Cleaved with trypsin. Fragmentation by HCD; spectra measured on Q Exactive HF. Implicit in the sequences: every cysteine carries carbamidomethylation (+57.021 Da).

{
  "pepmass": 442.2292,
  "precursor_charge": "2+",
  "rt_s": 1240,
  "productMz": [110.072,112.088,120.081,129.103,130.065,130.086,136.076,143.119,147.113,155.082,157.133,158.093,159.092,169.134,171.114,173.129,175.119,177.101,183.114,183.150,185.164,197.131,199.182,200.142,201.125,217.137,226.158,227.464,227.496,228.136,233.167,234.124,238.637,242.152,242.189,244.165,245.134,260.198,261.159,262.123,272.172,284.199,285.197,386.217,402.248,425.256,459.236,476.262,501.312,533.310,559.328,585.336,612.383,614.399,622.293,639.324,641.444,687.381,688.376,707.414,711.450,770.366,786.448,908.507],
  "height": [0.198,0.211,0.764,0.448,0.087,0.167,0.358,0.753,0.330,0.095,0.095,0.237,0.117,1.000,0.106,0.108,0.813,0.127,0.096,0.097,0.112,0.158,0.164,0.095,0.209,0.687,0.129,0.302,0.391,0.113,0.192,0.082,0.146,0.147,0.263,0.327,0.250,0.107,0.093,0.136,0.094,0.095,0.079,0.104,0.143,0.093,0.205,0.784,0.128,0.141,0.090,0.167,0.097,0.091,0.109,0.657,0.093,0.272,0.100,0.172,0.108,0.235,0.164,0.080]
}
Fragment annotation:
mz,ion
175.119,y1
476.262,y4
238.637,y4^2+
639.324,y5
770.366,y6
245.134,b2
158.093,y1-17
459.236,y4-17
217.137,a2
112.088,R-17 immonium
120.081,F immonium
136.076,Y immonium
Putative peptide: LMYPGFR
Probability correct: 95%
Not ruled out: none
Precursor error: +1.9 ppm
Intensity explained: 37%
Bond coverage: 4 of 6
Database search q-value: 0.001
Residues the ladder does not order: P4-F6